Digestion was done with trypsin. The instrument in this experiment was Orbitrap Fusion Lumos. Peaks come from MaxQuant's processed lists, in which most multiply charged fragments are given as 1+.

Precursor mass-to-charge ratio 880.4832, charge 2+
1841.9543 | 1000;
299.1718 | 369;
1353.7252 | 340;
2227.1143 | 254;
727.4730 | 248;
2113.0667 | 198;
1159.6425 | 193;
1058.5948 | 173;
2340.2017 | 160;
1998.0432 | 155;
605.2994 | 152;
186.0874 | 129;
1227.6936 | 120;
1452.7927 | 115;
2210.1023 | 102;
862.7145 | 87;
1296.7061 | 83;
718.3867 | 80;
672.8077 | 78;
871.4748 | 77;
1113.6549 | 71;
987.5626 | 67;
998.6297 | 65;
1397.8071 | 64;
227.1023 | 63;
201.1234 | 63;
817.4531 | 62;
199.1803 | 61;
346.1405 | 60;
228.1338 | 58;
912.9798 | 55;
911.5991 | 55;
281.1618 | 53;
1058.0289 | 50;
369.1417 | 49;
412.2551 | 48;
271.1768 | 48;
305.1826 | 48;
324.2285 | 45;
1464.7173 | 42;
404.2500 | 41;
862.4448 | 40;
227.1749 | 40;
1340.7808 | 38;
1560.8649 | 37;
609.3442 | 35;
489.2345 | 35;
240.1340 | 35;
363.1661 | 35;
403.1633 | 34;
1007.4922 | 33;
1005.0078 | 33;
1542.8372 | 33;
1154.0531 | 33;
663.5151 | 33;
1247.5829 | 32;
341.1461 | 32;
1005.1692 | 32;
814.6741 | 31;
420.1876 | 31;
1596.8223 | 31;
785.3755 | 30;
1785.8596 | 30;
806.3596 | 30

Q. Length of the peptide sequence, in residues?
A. It has 17 residues.

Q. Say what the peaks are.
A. y3 +GTK (305.18), y4 +V (404.25), y7 +PIL (727.47), y9 +AI (911.60), y10 +S (998.63), y11 +D (1113.65), y12 +N (1227.69), y13 +L (1340.78), y14 +G (1397.81), y15 +Y (1560.86), b3 +QAY (363.17), b4 +G (420.19), y15-H2O (1542.84), b3-NH3 (346.14), b4-NH3 (403.16), b16-NH3 (1596.82), prec-H2O++ (871.47)

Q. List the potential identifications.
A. QAYGLNDSAIPILVGTK
Posterior probability: 99%
Runners-up: none close

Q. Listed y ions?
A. y3, y4, y7, y9, y10, y11, y12, y13, y14 and y15.